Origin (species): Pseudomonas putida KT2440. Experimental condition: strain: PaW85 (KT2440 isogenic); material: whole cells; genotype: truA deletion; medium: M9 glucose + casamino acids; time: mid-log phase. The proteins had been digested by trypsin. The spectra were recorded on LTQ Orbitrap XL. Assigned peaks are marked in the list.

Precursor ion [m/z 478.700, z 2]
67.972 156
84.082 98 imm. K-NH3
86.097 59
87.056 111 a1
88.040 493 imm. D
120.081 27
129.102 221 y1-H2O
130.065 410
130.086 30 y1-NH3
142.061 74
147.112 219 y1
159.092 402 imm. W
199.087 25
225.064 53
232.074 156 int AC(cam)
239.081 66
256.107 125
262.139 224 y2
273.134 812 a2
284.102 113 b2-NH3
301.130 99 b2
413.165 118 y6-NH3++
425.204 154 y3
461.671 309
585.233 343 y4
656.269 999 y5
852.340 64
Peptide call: NWAC(cam)YDK, high, 99%
Matched intensity: 77% | Cleavages seen: 5 of 6 | Source protein: Urocanate hydratase (hutU, Q88CZ6) | Location: 61-67 | Observed mass: 955.385 Da | Order taken from the database: N1-W2